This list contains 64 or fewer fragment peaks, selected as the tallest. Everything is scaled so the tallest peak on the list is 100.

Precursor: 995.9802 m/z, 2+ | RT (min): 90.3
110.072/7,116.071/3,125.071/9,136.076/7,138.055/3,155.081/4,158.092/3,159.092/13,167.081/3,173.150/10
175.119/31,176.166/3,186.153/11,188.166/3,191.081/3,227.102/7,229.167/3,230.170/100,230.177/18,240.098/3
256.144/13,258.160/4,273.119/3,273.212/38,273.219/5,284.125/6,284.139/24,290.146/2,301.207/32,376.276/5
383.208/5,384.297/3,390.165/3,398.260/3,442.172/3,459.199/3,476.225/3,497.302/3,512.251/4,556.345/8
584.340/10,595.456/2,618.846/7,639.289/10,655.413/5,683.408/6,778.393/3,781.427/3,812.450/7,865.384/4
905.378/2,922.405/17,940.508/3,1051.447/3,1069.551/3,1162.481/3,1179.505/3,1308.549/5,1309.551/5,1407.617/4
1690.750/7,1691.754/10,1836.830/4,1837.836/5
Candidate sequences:
1) [TMT6plex]-APWVEQEGPEYWDR | almost certain
Modifications: a TMT 6/10/11-plex tag on the N-terminus | Molecular formula: C89[13C]4H128N21[15N]O27 | Theoretical neutral mass: 1989.9424 Da | Explained intensity: 77% | From protein: HLA class I histocompatibility antigen, C alpha chain (HLA-C, P10321) | Location: 73-86 | Species: Homo sapiens | Order taken from the database: P9-E10
Annotation:
- y1, 175.12
- y2, 290.15
- y3, 476.23
- y4, 639.29
- y6, 865.38
- y7, 922.41
- y8, 1051.45
- y9, 1179.51
- y10, 1308.55
- y11, 1407.62
- y13, 1690.75
- b1, 301.21
- b2, 398.26
- b3, 584.34
- b4, 683.41
- b5, 812.45
- b6, 940.51
- b7, 1069.55
- y1-NH3, 158.09
- y2-NH3, 273.12
- y3-NH3, 459.20
- y7-NH3, 905.38
- y9-NH3, 1162.48
- a1, 273.21
- a3, 556.35
- a4, 655.41
- int GP, 155.08
- int PE, 227.10
- int PW-CO, 256.14
- int EGP, 284.13
- int PW, 284.14
- int PWV, 383.21
- int PEY, 390.17
- int PWVE, 512.25
- imm Y, 136.08
- imm W, 159.09
- intact tag, 230.17
- y10 iso1, 1309.55
- y13 iso1, 1691.75

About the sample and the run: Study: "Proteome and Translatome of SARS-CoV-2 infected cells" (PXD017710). Sample species: Homo sapiens. The sample: run type: fraction series; material: cells; fraction: 3. Digestion was done with trypsin. MS2 spectra: HCD, acquired on Q Exactive HF.